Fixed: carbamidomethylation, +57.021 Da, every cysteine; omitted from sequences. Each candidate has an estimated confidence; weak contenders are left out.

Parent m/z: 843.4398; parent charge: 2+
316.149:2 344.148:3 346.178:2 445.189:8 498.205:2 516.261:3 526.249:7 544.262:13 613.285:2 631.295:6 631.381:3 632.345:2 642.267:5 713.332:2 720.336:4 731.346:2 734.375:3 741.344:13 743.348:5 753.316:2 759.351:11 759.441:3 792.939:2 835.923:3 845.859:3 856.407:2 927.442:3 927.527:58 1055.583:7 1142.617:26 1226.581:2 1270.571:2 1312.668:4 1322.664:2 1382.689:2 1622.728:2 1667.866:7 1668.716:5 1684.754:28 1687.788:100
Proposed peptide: SLDEVSQPAQELK(hib)R, 90%
PTMs: hydroxyisobutyrylation on K13
Precursor error: +1.1 ppm
Share of listed intensity explained: 47%
Bonds covered: 8 of 13
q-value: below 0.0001
Order not shown by the fragments: S1-D3, E11-R14
Assignments:
m/z 316.149: b3
m/z 344.148: int. DEV
m/z 445.189: b4
m/z 526.249: b5-18
m/z 544.262: b5
m/z 613.285: b6-18
m/z 631.295: b6
m/z 631.381: y4
m/z 734.375: y12-18^2
m/z 741.344: b7-18
m/z 759.351: b7
m/z 759.441: y5
m/z 856.407: b8
m/z 927.442: b9
m/z 927.527: y7
m/z 1055.583: y8
m/z 1142.617: y9

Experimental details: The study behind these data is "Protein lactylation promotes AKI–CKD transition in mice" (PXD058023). The sample was prepared from Mus musculus. Recorded for this sample: material: kidney. The protease here was trypsin. Mass spectrometer: timsTOF Pro. Note that fragments of known charge are reported as if singly charged.